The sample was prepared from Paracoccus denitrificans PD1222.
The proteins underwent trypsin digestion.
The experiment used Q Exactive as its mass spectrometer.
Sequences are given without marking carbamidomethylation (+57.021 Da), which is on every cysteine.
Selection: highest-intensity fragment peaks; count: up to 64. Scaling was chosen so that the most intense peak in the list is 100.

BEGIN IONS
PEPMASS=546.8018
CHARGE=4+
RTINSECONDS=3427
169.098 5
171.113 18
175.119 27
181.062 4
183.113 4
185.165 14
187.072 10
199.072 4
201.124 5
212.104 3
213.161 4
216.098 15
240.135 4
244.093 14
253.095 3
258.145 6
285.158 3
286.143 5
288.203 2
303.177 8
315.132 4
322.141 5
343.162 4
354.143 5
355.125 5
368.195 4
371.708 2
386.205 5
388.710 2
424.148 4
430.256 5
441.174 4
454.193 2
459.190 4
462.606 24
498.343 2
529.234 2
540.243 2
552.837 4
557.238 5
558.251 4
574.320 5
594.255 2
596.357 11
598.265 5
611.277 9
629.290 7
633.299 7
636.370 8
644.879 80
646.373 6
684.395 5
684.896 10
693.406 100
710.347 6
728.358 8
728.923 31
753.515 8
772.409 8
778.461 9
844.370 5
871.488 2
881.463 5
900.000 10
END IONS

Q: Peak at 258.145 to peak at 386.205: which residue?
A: Taking the difference yields 128.060, in agreement with glutamine (Q), residue mass 128.059.

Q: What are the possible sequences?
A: GLSQGGEVAPPSVHDRVPILR [0.99]

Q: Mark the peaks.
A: 169.098 is int. AP, 171.113 is b2, 175.119 is y1, 183.113 is int. LS-H2O, 187.072 is int. GE, 201.124 is int. LS, 216.098 is int. SQ, 240.135 is b3-H2O, 244.093 is int. GGE, 253.095 is int. HD, 258.145 is b3, 288.203 is y2, 343.162 is int. GGEV, 368.195 is b4-H2O, 386.205 is b4, 430.256 is y11^3+, 462.606 is y12^3+, 498.343 is y4, 552.837 is y9^2+, 596.357 is y10^2+, 611.277 is b7-H2O, 629.290 is b7, 633.299 is int. PPSVHD, 636.370 is y11-NH3^2+, 644.879 is y11^2+, 684.395 is y12-H2O^2+, 684.896 is y12-NH3^2+, 693.406 is y12^2+, 710.347 is b8-H2O, 728.358 is b8, 728.923 is y13^2+, 753.515 is y6, 778.461 is y14^2+, 871.488 is y16^2+, 900.000 is y17^2+

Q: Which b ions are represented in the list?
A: b2, b3, b4, b7 and b8.

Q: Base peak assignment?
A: The peak at m/z 693.406 is the ion y12^2+, which here means the last 12 residues (PPSVHDRVPILR), charge 2+.